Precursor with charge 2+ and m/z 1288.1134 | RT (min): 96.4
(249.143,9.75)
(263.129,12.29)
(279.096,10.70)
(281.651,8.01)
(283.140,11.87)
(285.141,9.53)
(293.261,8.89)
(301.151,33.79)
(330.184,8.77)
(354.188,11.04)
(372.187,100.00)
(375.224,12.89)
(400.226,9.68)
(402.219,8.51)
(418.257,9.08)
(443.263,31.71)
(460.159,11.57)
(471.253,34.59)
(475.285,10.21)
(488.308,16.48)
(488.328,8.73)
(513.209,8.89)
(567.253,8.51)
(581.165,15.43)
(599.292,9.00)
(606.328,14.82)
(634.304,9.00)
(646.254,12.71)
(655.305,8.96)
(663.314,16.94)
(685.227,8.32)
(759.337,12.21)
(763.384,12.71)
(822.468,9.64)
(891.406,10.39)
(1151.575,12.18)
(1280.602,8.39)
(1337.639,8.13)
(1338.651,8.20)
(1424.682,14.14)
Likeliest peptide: ATQAVYQFELSGEDGGTWFLDLK 90%
Precursor error: -6.1 ppm
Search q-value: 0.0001
Protein: Hydroxysteroid dehydrogenase-like protein 2 (Hsdl2, Q4V8F9)
Species: Rattus norvegicus
Observed mass: 2574.212 Da
Order not fixed by the main ion series: A1-Q3, Y6-L10, G12-E13, D14-F19, D21-K23
Matched peaks: 375.224: y3, 488.308: y4, 1337.639: y12, 301.151: b3, 372.187: b4, 471.253: b5, 1151.575: b10, 1424.682: b13, 283.140: b3-H2O, 443.263: a5, 1338.651: y12 isotope

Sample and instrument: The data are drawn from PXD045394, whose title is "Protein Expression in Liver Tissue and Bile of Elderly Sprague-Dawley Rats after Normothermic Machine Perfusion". Sample origin: Rattus norvegicus. The sample: strain: Sprague-Dawley; material: liver tissue. Protein cleavage by trypsin. Analysis was carried out on impact II.